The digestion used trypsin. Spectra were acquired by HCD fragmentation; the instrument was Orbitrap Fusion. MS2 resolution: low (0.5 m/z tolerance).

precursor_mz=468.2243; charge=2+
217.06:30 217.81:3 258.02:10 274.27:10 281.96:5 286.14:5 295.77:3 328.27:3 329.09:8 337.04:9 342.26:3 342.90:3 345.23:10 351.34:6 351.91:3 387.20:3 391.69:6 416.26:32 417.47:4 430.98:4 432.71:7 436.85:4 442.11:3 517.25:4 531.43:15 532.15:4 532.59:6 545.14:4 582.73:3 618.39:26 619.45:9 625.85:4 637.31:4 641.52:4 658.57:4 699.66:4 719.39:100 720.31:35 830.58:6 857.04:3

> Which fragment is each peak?
y2 at 274.27 | y3 at 345.23 | y4 at 416.26 | y5 at 531.43 | y6 at 618.39 | y7 at 719.39 | b2 at 217.06 | y3-NH3 at 328.27 | b4-H2O at 387.20 | y6 isotope at 619.45 | y7 isotope at 720.31

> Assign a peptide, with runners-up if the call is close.
SETSDAAVR (very strong, 99%)

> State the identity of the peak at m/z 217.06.
Ion b2 is the peak at m/z 217.06: the first 2 residues (SE), charge 1+.